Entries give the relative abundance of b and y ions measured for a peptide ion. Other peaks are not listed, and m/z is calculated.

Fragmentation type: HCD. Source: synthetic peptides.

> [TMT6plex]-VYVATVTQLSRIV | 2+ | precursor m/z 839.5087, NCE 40
-----
mz 231.170 abund 11 <y2>
mz 329.239 abund 100 <b1>
mz 387.271 abund 6 <y3>
mz 474.303 abund 6 <y4>
mz 492.302 abund 72 <b2>
mz 587.388 abund 6 <y5>
mz 591.370 abund 40 <b3>
mz 662.407 abund 36 <b4>
mz 715.446 abund 6 <y6>
mz 724.427 abund 12 <b11++>
mz 763.455 abund 38 <b5>
mz 780.969 abund 2 <b12++>
mz 816.494 abund 13 <y7>
mz 862.524 abund 14 <b6>
mz 915.562 abund 9 <y8>
mz 963.571 abund 10 <b7>
mz 1016.610 abund 12 <y9>
mz 1087.647 abund 27 <y10>
mz 1091.630 abund 7 <b8>
mz 1186.715 abund 16 <y11>
mz 1204.714 abund 3 <b9>
mz 1291.746 abund 2 <b10>
mz 1349.779 abund 38 <y12>
-----

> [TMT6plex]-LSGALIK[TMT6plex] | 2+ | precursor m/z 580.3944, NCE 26
-----
mz 343.254 abund 100 <b1>
mz 376.276 abund 63 <y1>
mz 430.286 abund 38 <b2>
mz 487.308 abund 9 <b3>
mz 489.360 abund 47 <y2>
mz 558.345 abund 36 <b4>
mz 602.444 abund 24 <y3>
mz 671.429 abund 46 <b5>
mz 673.481 abund 7 <y4>
mz 730.502 abund 32 <y5>
mz 784.513 abund 54 <b6>
mz 817.534 abund 95 <y6>
-----

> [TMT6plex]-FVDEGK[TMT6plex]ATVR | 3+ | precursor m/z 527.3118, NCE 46
-----
mz 175.119 abund 100 <y1>
mz 274.187 abund 12 <y2>
mz 375.235 abund 8 <y3>
mz 377.239 abund 39 <b1>
mz 430.779 abund 10 <y6++>
mz 446.272 abund 12 <y4>
mz 476.307 abund 18 <b2>
mz 495.301 abund 15 <y7++>
mz 567.832 abund 31 <b6++>
mz 591.334 abund 52 <b3>
mz 603.350 abund 9 <b7++>
mz 653.874 abund 3 <b8++>
mz 703.408 abund 9 <b9++>
mz 720.377 abund 10 <b4>
mz 777.398 abund 9 <b5>
mz 860.552 abund 4 <y6>
mz 1104.621 abund 5 <y8>
-----

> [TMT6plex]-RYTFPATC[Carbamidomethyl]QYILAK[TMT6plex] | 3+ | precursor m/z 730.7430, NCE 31
-----
mz 280.702 abund 2 <y3++>
mz 376.276 abund 34 <y1>
mz 386.271 abund 2 <b1>
mz 399.229 abund 3 <b4++>
mz 447.313 abund 68 <y2>
mz 447.755 abund 4 <b5++>
mz 483.274 abund 6 <b6++>
mz 533.798 abund 8 <b7++>
mz 560.397 abund 100 <y3>
mz 613.344 abund 1 <y8++>
mz 613.813 abund 15 <b8++>
mz 650.382 abund 2 <b3>
mz 673.481 abund 52 <y4>
mz 677.842 abund 78 <b9++>
mz 697.389 abund 5 <y10++>
mz 759.374 abund 89 <b10++>
mz 797.451 abund 9 <b4>
mz 815.916 abund 49 <b11++>
mz 836.544 abund 32 <y5>
mz 872.458 abund 22 <b12++>
mz 894.503 abund 1 <b5>
mz 907.977 abund 6 <b13++>
mz 964.603 abund 9 <y6>
mz 1066.588 abund 6 <b7>
mz 1124.634 abund 5 <y7>
mz 1225.681 abund 2 <y8>
mz 1226.619 abund 5 <b8>
mz 1354.677 abund 7 <b9>
mz 1393.771 abund 1 <y10>
mz 1517.741 abund 4 <b10>
-----

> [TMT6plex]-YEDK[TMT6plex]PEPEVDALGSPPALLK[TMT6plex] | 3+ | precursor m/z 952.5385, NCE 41
-----
mz 376.276 abund 100 <y1>
mz 385.771 abund 14 <y5++>
mz 393.234 abund 19 <b1>
mz 434.297 abund 36 <y6++>
mz 489.360 abund 72 <y2>
mz 497.784 abund 23 <b4++>
mz 522.276 abund 18 <b2>
mz 546.310 abund 7 <b5++>
mz 602.444 abund 47 <y3>
mz 610.832 abund 60 <b6++>
mz 637.303 abund 93 <b3>
mz 659.358 abund 7 <b7++>
mz 673.481 abund 30 <y4>
mz 723.879 abund 46 <b8++>
mz 770.534 abund 61 <y5>
mz 773.414 abund 10 <b9++>
mz 830.927 abund 92 <b10++>
mz 866.446 abund 24 <b11++>
mz 867.586 abund 63 <y6>
mz 922.988 abund 4 <b12++>
mz 951.498 abund 5 <b13++>
mz 954.619 abund 6 <y7>
mz 994.561 abund 15 <b4>
mz 995.014 abund 1 <b14++>
mz 1011.640 abund 13 <y8>
mz 1091.614 abund 2 <b5>
mz 1124.724 abund 2 <y9>
mz 1195.761 abund 2 <y10>
mz 1220.656 abund 10 <b6>
mz 1446.752 abund 1 <b8>
-----

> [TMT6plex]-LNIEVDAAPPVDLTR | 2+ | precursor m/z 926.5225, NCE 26
-----
mz 175.119 abund 18 <y1>
mz 276.167 abund 4 <y2>
mz 343.254 abund 43 <b1>
mz 389.251 abund 78 <y3>
mz 457.297 abund 25 <b2>
mz 504.278 abund 7 <y4>
mz 570.381 abund 31 <b3>
mz 699.424 abund 41 <b4>
mz 797.452 abund 88 <y7>
mz 798.492 abund 40 <b5>
mz 868.489 abund 21 <y8>
mz 913.519 abund 100 <b6>
mz 939.526 abund 100 <y9>
mz 984.556 abund 26 <b7>
mz 1054.553 abund 27 <y10>
mz 1055.593 abund 100 <b8>
mz 1152.646 abund 3 <b9>
mz 1153.621 abund 23 <y11>
mz 1282.664 abund 23 <y12>
mz 1348.767 abund 3 <b11>
mz 1463.794 abund 19 <b12>
mz 1509.791 abund 17 <y14>
-----

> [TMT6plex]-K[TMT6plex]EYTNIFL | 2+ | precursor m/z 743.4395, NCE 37
-----
mz 279.170 abund 5 <y2>
mz 490.794 abund 18 <b4++>
mz 547.816 abund 100 <b5++>
mz 587.428 abund 3 <b1>
mz 604.358 abund 17 <b6++>
mz 677.892 abund 3 <b7++>
mz 716.471 abund 3 <b2>
mz 879.534 abund 2 <b3>
mz 980.582 abund 2 <b4>
mz 1094.625 abund 10 <b5>
mz 1207.709 abund 1 <b6>
-----

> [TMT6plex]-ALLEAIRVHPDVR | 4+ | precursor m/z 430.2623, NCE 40
-----
mz 175.119 abund 31 <y1>
mz 243.637 abund 16 <y4++>
mz 274.187 abund 100 <y2>
mz 301.207 abund 52 <b1>
mz 389.214 abund 24 <y3>
mz 414.291 abund 49 <b2>
mz 486.267 abund 11 <y4>
mz 498.824 abund 23 <b7++>
mz 527.375 abund 14 <b3>
mz 531.812 abund 2 <y9++>
mz 548.358 abund 2 <b8++>
mz 596.333 abund 2 <y10++>
mz 616.887 abund 2 <b9++>
mz 623.326 abund 3 <y5>
mz 652.875 abund 1 <y11++>
mz 656.418 abund 13 <b4>
mz 722.394 abund 2 <y6>
mz 727.455 abund 11 <b5>
mz 840.539 abund 4 <b6>
-----